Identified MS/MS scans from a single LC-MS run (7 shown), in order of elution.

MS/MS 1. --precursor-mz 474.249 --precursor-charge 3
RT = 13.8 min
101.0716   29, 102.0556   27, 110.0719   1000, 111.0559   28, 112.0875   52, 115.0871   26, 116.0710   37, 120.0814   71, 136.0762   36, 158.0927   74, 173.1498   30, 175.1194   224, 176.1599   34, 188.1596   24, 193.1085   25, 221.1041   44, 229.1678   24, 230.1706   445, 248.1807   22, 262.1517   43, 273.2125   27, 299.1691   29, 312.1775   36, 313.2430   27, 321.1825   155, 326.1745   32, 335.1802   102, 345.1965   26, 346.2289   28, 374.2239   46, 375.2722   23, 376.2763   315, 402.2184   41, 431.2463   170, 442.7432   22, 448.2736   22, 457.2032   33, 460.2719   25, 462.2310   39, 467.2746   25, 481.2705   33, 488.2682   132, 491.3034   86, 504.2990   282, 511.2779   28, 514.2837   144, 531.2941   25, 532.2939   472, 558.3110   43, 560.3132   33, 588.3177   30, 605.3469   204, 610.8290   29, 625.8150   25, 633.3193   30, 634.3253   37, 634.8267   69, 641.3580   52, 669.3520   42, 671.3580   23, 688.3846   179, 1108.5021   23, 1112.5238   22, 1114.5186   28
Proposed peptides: {"[+229.1629]-GSGTHM[+15.9949]NDK[+229.1629]": "near certain, 99%"}
Monoisotopic mass: 1419.7182 Da | Explained intensity: 66% | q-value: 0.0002 | Neutral mass: 1419.725 Da
Peaks accounted for:
| m/z | ion |
|---|---|
| 110.0719 | imm H |
| 230.1706 | tag ion |
| 326.1745 | b5-H2O(2+) |
| 335.1802 | b5(2+) |
| 346.2289 | a2 |
| 374.2239 | b2 |
| 376.2763 | y1 |
| 431.2463 | b3 |
| 457.2032 | b7-NH3(2+) |
| 491.3034 | y2 |
| 504.2990 | a4 |
| 514.2837 | b4-H2O |
| 532.2939 | b4 |
| 588.3177 | y3-NH3 |
| 605.3469 | y3 |
| 641.3580 | a5 |
| 669.3520 | b5 |
| 688.3846 | y4-CH4SO |

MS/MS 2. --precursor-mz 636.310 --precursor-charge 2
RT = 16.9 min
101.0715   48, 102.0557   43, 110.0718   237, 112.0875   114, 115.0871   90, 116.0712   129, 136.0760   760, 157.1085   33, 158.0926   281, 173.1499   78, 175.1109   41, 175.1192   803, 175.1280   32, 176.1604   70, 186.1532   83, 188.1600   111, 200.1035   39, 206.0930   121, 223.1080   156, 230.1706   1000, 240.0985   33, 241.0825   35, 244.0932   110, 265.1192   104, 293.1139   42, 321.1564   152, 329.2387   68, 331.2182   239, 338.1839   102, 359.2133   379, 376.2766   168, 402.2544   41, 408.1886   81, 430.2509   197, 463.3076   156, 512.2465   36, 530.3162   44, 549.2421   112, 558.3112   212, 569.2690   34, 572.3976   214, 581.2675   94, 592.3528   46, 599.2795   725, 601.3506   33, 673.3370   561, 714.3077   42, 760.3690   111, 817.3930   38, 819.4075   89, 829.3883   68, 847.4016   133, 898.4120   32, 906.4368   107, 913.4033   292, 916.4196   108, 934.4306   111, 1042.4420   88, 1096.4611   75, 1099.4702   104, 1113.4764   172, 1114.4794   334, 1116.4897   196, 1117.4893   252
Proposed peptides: {"[+229.1629]-EAQDSSSYR": "near certain, 99%"}
Monoisotopic mass: 1270.5992 Da | Explained intensity: 67% | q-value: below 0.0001 | Neutral mass: 1270.605 Da
Peaks accounted for:
| m/z | ion |
|---|---|
| 101.0715 | imm Q |
| 102.0557 | imm E |
| 112.0875 | imm R-NH3 |
| 136.0760 | imm Y |
| 157.1085 | y1-H2O |
| 158.0926 | y1-NH3 |
| 175.1192 | y1 |
| 200.1035 | internal AQ |
| 230.1706 | tag ion |
| 244.0932 | internal QD |
| 321.1564 | y2-NH3 |
| 331.2182 | a1 |
| 338.1839 | y2 |
| 359.2133 | b1 |
| 402.2544 | a2 |
| 408.1886 | y3-NH3 |
| 430.2509 | b2 |
| 512.2465 | y4 |
| 530.3162 | a3 |
| 558.3112 | b3 |
| 581.2675 | y5-H2O |
| 599.2795 | y5 |
| 673.3370 | b4 |
| 714.3077 | y6 |
| 760.3690 | b5 |
| 819.4075 | a6 |
| 829.3883 | b6-H2O |
| 847.4016 | b6 |
| 906.4368 | a7 |
| 913.4033 | y8 |
| 916.4196 | b7-H2O |
| 934.4306 | b7 |

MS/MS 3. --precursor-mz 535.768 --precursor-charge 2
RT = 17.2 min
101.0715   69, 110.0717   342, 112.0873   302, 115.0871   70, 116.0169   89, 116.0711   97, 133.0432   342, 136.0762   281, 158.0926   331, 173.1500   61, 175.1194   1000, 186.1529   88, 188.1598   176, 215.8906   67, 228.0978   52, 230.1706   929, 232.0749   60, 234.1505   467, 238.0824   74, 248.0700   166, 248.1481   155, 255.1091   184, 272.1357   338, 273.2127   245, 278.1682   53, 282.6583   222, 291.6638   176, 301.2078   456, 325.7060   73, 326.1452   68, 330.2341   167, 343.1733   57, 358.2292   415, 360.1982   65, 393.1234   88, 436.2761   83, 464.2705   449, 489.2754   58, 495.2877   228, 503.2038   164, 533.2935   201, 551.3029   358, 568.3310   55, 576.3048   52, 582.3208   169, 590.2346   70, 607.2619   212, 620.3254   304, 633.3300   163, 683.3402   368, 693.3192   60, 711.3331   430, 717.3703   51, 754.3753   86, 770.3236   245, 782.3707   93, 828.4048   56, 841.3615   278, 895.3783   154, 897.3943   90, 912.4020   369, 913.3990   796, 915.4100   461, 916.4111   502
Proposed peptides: {"[+229.1629]-AYSC[+57.0215]ANR": "near certain, 99%"}
Monoisotopic mass: 1069.5178 Da | Explained intensity: 50% | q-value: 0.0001 | Neutral mass: 1069.521 Da
Peaks accounted for:
| m/z | ion |
|---|---|
| 112.0873 | imm R-NH3 |
| 133.0432 | imm C(cam) |
| 136.0762 | imm Y |
| 158.0926 | y1-NH3 |
| 175.1194 | y1 |
| 230.1706 | tag ion |
| 272.1357 | y2-NH3 |
| 273.2127 | a1 |
| 301.2078 | b1 |
| 343.1733 | y3-NH3 |
| 360.1982 | y3 |
| 436.2761 | a2 |
| 464.2705 | b2 |
| 503.2038 | y4-NH3 |
| 533.2935 | b3-H2O |
| 551.3029 | b3 |
| 590.2346 | y5-NH3 |
| 607.2619 | y5 |
| 683.3402 | a4 |
| 693.3192 | b4-H2O |
| 711.3331 | b4 |
| 754.3753 | a5 |
| 770.3236 | y6 |
| 782.3707 | b5 |

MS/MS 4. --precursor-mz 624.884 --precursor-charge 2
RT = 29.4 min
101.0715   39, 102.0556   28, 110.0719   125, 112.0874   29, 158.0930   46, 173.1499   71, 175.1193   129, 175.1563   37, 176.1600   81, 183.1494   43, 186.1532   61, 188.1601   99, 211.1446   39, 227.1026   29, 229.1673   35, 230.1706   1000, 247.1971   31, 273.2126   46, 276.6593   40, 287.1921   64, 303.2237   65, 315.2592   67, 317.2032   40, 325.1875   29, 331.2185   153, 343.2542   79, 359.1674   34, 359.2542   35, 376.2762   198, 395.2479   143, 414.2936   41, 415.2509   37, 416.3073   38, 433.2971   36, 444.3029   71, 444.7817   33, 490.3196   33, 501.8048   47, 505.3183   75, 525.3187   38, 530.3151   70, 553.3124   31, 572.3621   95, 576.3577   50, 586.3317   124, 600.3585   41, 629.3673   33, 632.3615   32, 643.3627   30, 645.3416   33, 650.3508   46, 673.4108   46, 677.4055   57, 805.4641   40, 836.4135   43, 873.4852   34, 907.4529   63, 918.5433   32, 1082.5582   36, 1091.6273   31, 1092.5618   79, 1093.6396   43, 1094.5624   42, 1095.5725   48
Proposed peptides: {"[+229.1629]-TIQTAEK[+229.1629]": "near certain, 99%"}
Monoisotopic mass: 1247.7491 Da | Explained intensity: 45% | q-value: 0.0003 | Neutral mass: 1247.753 Da
Peaks accounted for:
| m/z | ion |
|---|---|
| 101.0715 | imm Q |
| 102.0556 | imm E |
| 230.1706 | tag ion |
| 303.2237 | a1 |
| 331.2185 | b1 |
| 359.2542 | y1-NH3 |
| 376.2762 | y1 |
| 416.3073 | a2 |
| 444.3029 | b2 |
| 505.3183 | y2 |
| 572.3621 | b3 |
| 576.3577 | y3 |
| 673.4108 | b4 |
| 677.4055 | y4 |
| 805.4641 | y5 |
| 873.4852 | b6 |
| 918.5433 | y6 |
Apparently also in the isolation window: [+229.1629]-LAGEC[+57.0215]GGK[+229.1629] (2+), giving b2 414.2936, y2 433.2971, y3 490.3196, b4 600.3585, y4 650.3508, y6 836.4135, y7 907.4529

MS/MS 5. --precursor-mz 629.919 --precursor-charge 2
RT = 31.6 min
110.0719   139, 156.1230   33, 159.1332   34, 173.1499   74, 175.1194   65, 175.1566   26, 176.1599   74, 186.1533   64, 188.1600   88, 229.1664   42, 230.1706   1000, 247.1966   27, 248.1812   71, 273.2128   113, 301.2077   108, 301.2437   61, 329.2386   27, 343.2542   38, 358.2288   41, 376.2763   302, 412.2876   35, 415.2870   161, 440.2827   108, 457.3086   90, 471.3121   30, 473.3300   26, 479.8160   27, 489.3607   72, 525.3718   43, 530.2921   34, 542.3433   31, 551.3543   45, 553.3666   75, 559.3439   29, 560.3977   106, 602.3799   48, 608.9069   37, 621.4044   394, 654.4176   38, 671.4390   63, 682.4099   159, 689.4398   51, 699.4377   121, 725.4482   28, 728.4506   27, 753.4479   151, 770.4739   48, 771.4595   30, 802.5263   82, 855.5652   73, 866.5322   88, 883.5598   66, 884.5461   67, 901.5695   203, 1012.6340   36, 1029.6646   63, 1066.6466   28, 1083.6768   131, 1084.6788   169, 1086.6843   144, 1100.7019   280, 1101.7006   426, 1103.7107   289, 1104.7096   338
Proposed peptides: {"[+229.1629]-ARLEALK[+229.1629]": "near certain, 99%"}
Monoisotopic mass: 1257.8175 Da | Explained intensity: 47% | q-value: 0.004 | Neutral mass: 1257.823 Da
Peaks accounted for:
| m/z | ion |
|---|---|
| 230.1706 | tag ion |
| 273.2128 | a1 |
| 301.2077 | b1 |
| 376.2763 | y1 |
| 440.2827 | b2-NH3 |
| 457.3086 | b2 |
| 479.8160 | y6(2+) |
| 489.3607 | y2 |
| 553.3666 | b3-NH3 |
| 560.3977 | y3 |
| 621.4044 | parent-NH3(2+) |
| 671.4390 | a4 |
| 682.4099 | b4-NH3 |
| 689.4398 | y4 |
| 699.4377 | b4 |
| 753.4479 | b5-NH3 |
| 770.4739 | b5 |
| 802.5263 | y5 |
| 855.5652 | a6 |
| 866.5322 | b6-NH3 |
| 883.5598 | b6 |

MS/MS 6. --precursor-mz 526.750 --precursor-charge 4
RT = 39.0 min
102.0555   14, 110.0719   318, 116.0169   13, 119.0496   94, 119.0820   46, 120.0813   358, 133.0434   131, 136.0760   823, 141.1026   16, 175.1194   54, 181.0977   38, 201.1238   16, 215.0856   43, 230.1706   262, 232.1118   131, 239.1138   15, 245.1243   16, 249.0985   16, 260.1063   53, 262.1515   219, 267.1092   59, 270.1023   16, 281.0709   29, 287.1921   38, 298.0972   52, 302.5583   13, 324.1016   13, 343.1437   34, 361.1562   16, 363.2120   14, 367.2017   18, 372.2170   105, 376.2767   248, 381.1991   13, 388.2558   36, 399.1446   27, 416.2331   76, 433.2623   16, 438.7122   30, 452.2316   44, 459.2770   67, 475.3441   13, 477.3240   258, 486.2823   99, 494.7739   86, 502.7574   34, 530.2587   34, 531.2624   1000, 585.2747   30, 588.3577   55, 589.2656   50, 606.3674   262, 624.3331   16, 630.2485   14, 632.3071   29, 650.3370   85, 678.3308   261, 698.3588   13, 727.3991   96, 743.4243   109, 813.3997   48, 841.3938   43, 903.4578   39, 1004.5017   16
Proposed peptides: {"[+229.1629]-GEDFYC[+57.0215]VTC[+57.0215]HETK[+229.1629]": "very likely, 90%"}
Monoisotopic mass: 2102.9807 Da | Explained intensity: 81% | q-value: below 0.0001 | Neutral mass: 2102.971 Da
Peaks accounted for:
| m/z | ion |
|---|---|
| 102.0555 | imm E |
| 110.0719 | imm H |
| 120.0813 | imm F |
| 133.0434 | imm C(cam) |
| 136.0760 | imm Y |
| 201.1238 | internal VT |
| 230.1706 | tag ion |
| 232.1118 | internal C[+57.0215]V-CO |
| 239.1138 | internal HE-CO |
| 249.0985 | internal HE-H2O |
| 260.1063 | internal C[+57.0215]V |
| 267.1092 | internal HE |
| 270.1023 | internal C[+57.0215]H-CO |
| 287.1921 | b1 |
| 298.0972 | internal C[+57.0215]H |
| 324.1016 | internal YC[+57.0215] |
| 343.1437 | internal C[+57.0215]VT-H2O |
| 361.1562 | internal C[+57.0215]VT |
| 363.2120 | y4-H2O(2+) |
| 372.2170 | y4(2+) |
| 376.2767 | y1 |
| 399.1446 | internal TC[+57.0215]H |
| 416.2331 | b2 |
| 452.2316 | y5(2+) |
| 477.3240 | y2 |
| 502.7574 | y6(2+) |
| 531.2624 | b3 |
| 588.3577 | y3-H2O |
| 606.3674 | y3 |
| 632.3071 | y8(2+) |
| 650.3370 | a4 |
| 678.3308 | b4 |
| 743.4243 | y4 |
| 813.3997 | a5 |
| 841.3938 | b5 |
| 903.4578 | y5 |
| 1004.5017 | y6 |

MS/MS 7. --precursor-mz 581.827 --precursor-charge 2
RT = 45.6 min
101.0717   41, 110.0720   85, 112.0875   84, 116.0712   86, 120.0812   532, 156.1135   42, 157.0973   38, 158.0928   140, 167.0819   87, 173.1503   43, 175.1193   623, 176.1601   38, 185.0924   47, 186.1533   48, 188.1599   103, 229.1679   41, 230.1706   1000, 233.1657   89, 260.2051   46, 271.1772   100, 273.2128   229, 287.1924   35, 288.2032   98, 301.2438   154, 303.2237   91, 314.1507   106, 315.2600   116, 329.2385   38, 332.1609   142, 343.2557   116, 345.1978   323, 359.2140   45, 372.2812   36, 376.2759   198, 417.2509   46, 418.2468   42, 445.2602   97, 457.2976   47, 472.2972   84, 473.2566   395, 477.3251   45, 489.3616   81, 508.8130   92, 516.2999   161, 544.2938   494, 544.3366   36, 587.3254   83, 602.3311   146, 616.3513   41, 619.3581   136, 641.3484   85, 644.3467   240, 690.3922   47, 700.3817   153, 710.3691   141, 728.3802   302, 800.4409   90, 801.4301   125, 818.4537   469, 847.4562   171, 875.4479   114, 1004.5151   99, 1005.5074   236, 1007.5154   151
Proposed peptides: {"[+229.1629]-DQAPSFLR": "near certain, 99%"}
Monoisotopic mass: 1161.6345 Da | Explained intensity: 69% | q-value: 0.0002 | Neutral mass: 1161.639 Da
Peaks accounted for:
| m/z | ion |
|---|---|
| 101.0717 | imm Q |
| 112.0875 | imm R-NH3 |
| 120.0812 | imm F |
| 157.0973 | internal PS-CO |
| 158.0928 | y1-NH3 |
| 167.0819 | internal PS-H2O |
| 175.1193 | y1 |
| 185.0924 | internal PS |
| 230.1706 | tag ion |
| 271.1772 | y2-NH3 |
| 288.2032 | y2 |
| 314.1507 | internal PSF-H2O |
| 332.1609 | internal PSF |
| 345.1978 | b1 |
| 418.2468 | y3-NH3 |
| 445.2602 | a2 |
| 473.2566 | b2 |
| 516.2999 | a3 |
| 544.2938 | b3 |
| 602.3311 | y5-NH3 |
| 619.3581 | y5 |
| 641.3484 | b4 |
| 690.3922 | y6 |
| 700.3817 | a5 |
| 710.3691 | b5-H2O |
| 728.3802 | b5 |
| 800.4409 | y7-H2O |
| 801.4301 | y7-NH3 |
| 818.4537 | y7 |
| 847.4562 | a6 |
| 875.4479 | b6 |

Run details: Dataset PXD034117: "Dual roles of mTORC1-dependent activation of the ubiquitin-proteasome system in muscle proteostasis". Derived from Mus musculus. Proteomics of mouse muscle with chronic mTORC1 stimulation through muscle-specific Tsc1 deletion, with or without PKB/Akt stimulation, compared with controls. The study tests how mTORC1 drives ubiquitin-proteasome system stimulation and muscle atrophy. Sample details: material: skeletal muscle. Peptides were generated by digestion with trypsin. The instrument was Q Exactive HF.